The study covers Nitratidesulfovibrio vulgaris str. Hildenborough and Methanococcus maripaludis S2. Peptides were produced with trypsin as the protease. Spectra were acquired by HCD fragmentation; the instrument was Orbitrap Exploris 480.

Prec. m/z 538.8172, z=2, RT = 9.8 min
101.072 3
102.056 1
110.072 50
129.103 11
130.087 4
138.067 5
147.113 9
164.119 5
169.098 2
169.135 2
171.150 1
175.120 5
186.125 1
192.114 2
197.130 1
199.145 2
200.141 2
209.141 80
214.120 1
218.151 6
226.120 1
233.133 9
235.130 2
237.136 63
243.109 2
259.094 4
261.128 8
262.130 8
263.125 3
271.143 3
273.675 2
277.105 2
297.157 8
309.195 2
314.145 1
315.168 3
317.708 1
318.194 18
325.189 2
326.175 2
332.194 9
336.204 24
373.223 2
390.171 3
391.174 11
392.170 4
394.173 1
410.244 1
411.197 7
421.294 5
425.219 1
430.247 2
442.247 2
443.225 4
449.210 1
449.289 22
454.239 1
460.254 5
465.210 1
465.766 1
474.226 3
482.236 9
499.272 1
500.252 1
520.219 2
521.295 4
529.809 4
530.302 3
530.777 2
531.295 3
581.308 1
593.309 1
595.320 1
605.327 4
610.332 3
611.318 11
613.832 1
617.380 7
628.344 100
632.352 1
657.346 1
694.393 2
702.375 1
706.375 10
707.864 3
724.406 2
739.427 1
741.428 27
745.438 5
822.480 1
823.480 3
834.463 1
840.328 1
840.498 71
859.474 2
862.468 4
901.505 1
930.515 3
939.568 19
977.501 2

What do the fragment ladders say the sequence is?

The neutral mass calculated from the precursor m/z 538.8172 and charge 2+ is 1075.620 Da.

The y series is read from the C-terminus and starts from water plus a proton (19.018):
y1 147.113: +128.095 = K
y2 218.151: +71.038 = A
y3 332.194: +114.043 = N
y4 460.254: +128.060 = Q
y5 531.295: +71.041 = A
y6 628.344: +97.049 = P
y7 741.428: +113.084 = L/I
y8 840.498: +99.070 = V
y9 939.568: +99.070 = V
Last y ion to MH+: 137.06 = H

b series | from N-terminus | start H+ (1.007):
b2 237.136: +236.129 = a gap that could be H + V
b3 336.204: +99.068 = V
b4 449.289: +113.085 = L/I
b6 617.380: +168.091 = a gap that could be A + P
b7 745.438: +128.058 = Q
b9 930.515: +185.077 = a gap that could be A + N, or G + Q
From the last b ion to the whole peptide (MH+ - H2O): 128.10 = K

With a calculated mass of 1075.614 Da, HVVIPAQNAK is the matched peptide. Note that the steps do not separate L from I.

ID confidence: 99%
Assigned peaks: 147.113: y1, 218.151: y2, 332.194: y3, 460.254: y4, 531.295: y5, 628.344: y6, 741.428: y7, 840.498: y8, 939.568: y9, 237.136: b2, 336.204: b3, 449.289: b4, 273.675: b5²⁺, 617.380: b6, 309.195: b6²⁺, 745.438: b7, 373.223: b7²⁺, 430.247: b8²⁺, 930.515: b9, 465.766: b9²⁺, 129.103: y1-H2O, 130.087: y1-NH3, 200.141: y2-H2O, 315.168: y3-NH3, 442.247: y4-H2O, 443.225: y4-NH3, 611.318: y6-NH3, 724.406: y7-NH3, 318.194: b3-H2O, 209.141: a2, 421.294: a4, 529.809: precursor-H2O²⁺, 530.302: precursor-NH3²⁺, 169.098: int(PA), 171.150: int(VV-CO), 199.145: int(VV), 243.109: int(QN), 297.157: int(PAQ), 314.145: int(AQN), 410.244: int(IPAQ), 411.197: int(PAQN), 482.236: int(PAQNA), 101.072: Imm-Q, 110.072: Imm-H